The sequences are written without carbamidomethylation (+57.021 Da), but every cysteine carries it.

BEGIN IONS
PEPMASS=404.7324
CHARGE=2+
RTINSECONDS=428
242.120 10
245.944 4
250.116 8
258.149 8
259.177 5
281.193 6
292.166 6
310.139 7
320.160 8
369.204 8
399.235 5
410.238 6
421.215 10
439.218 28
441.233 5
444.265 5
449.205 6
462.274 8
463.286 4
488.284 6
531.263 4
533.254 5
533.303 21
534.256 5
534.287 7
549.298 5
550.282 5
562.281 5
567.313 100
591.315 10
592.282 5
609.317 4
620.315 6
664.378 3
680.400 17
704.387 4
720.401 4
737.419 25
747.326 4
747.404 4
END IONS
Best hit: AGLKYEK [99%]
Mods: none
Molecular formula: C37H61N9O11
Intensity explained: 54%
Bonds covered: 5 of 6
Ions assigned:
| m/z | ion |
|---|---|
| 292.166 | internal-KY |
| 439.218 | y3 |
| 462.274 | internal-GLKY |
| 533.303 | b5 |
| 549.298 | y4-H2O |
| 550.282 | y4-NH3 |
| 567.313 | y4 |
| 680.400 | y5 |
| 737.419 | y6 |

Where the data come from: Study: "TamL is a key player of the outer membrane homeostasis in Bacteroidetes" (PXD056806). Sample: Flavobacterium johnsoniae. Recorded for this sample: medium: CYE medium. Digested with trypsin. Instrument | timsTOF Pro.